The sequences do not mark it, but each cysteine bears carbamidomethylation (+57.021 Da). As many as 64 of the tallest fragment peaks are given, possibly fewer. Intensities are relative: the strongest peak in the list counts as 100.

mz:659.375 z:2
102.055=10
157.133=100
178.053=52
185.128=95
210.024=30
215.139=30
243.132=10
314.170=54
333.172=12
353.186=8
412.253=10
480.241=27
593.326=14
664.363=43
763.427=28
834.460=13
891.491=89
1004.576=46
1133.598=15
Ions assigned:
157.133 → a2
185.128 → b2
891.491 → y9
314.170 → b3
1004.576 → y10
664.363 → y6
215.139 → internal LE-CO
763.427 → y7
480.241 → y4
1133.598 → y11
593.326 → y5
834.460 → y8
333.172 → y3
243.132 → internal LE
102.055 → imm E
Shortlist: {"ALELGAVALFGEK": 0.99}
PTMs: none
Chemical formula: C61H100N14O18
Explained intensity: 85%
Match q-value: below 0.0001
Protein's organism: Amycolatopsis mediterranei
Precursor neutral mass: 1316.735 Da
Residues the ladder does not order: A1-L2, G11-K13

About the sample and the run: Source species: Amycolatopsis mediterranei S699. Conditions of this sample: material: cells. The peptides result from digestion with trypsin. Measurements were performed with Q Exactive as the instrument.